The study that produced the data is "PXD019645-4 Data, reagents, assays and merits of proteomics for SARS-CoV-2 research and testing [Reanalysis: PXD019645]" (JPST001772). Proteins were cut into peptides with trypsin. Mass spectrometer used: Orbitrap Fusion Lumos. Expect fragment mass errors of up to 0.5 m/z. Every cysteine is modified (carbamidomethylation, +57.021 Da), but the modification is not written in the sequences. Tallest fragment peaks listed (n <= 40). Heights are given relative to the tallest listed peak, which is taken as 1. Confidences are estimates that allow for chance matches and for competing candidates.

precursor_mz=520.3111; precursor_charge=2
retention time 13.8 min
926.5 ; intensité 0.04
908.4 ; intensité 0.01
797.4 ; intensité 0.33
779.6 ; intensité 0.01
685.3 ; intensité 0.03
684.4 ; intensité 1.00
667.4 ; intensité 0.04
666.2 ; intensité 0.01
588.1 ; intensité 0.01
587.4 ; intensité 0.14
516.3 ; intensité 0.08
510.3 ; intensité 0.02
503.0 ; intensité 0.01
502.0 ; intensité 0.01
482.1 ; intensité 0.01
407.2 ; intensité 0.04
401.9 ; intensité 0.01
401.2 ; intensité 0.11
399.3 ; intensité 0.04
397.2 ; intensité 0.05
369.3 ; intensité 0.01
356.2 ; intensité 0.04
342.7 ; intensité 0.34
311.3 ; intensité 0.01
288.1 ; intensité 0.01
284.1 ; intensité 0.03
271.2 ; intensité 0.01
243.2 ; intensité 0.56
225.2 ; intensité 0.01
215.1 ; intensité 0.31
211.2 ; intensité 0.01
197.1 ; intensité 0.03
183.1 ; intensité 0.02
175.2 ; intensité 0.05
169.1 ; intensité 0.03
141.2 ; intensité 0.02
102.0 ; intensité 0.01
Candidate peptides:
#1 LELPADLLR: very strong
Chemical formula: C47H82N12O14
Monoisotopic mass: 1038.6073 Da
Bonds covered: 7 of 8
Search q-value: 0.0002
Order not shown by the fragments: none
Peak assignments:
926.5 ; intensité 0.04 y8
908.4 ; intensité 0.01 n/a
797.4 ; intensité 0.33 y7
779.6 ; intensité 0.01 n/a
685.3 ; intensité 0.03 y6+i
684.4 ; intensité 1.00 y6
667.4 ; intensité 0.04 y6-NH3
666.2 ; intensité 0.01 n/a
588.1 ; intensité 0.01 n/a
587.4 ; intensité 0.14 y5
516.3 ; intensité 0.08 y4
510.3 ; intensité 0.02 n/a
503.0 ; intensité 0.01 n/a
502.0 ; intensité 0.01 n/a
482.1 ; intensité 0.01 n/a
407.2 ; intensité 0.04 n/a
401.9 ; intensité 0.01 n/a
401.2 ; intensité 0.11 y3
399.3 ; intensité 0.04 y7^2
397.2 ; intensité 0.05 n/a
369.3 ; intensité 0.01 n/a
356.2 ; intensité 0.04 b3
342.7 ; intensité 0.34 y6^2
311.3 ; intensité 0.01 n/a
288.1 ; intensité 0.01 n/a
284.1 ; intensité 0.03 n/a
271.2 ; intensité 0.01 n/a
243.2 ; intensité 0.56 b2
225.2 ; intensité 0.01 n/a
215.1 ; intensité 0.31 a2
211.2 ; intensité 0.01 n/a
197.1 ; intensité 0.03 n/a
183.1 ; intensité 0.02 n/a
175.2 ; intensité 0.05 y1
169.1 ; intensité 0.03 n/a
141.2 ; intensité 0.02 n/a
102.0 ; intensité 0.01 n/a